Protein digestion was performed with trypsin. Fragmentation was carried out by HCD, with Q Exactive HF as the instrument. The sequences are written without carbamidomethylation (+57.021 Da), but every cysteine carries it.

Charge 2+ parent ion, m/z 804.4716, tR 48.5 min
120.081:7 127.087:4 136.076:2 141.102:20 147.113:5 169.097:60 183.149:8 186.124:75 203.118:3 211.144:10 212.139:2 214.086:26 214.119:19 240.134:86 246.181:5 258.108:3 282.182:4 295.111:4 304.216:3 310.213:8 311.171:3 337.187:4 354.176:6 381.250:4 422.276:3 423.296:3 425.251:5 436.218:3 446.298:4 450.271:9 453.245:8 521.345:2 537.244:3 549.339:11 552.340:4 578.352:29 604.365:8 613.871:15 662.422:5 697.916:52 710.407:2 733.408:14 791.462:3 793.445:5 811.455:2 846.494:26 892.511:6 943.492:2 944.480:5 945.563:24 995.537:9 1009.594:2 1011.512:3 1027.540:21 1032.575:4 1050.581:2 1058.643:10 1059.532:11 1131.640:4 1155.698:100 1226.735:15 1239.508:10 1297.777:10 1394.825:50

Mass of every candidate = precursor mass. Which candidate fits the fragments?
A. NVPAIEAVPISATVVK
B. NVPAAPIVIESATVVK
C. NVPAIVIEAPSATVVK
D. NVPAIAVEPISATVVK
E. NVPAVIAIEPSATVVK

Candidate B. Counting the matched b and y ions gives 11 for A, 18 for B, 11 for C, 11 for D and 11 for E.

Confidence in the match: 0.99
Matched peaks:
* 141.102 = internal PA-CO
* 147.113 = y(1)
* 169.097 = internal PA
* 183.149 = internal PI-CO
* 186.124 = a(2)
* 211.144 = internal PI
* 214.119 = b(2)
* 240.134 = internal PAA
* 246.181 = y(2)
* 282.182 = internal API
* 310.213 = internal PIV
* 311.171 = b(3)
* 337.187 = internal PAAP
* 381.250 = internal APIV
* 423.296 = internal PIVI
* 425.251 = a(5)
* 436.218 = b(5)-NH3
* 446.298 = y(4)
* 450.271 = internal PAAPI
* 453.245 = b(5)
* 549.339 = internal PAAPIV
* 552.340 = internal PIVIE
* 578.352 = y(11)++
* 604.365 = y(6)
* 613.871 = y(12)++
* 697.916 = y(14)++
* 733.408 = y(7)
* 846.494 = y(8)
* 945.563 = y(9)
* 1058.643 = y(10)
* 1155.698 = y(11)
* 1226.735 = y(12)
* 1297.777 = y(13)
* 1394.825 = y(14)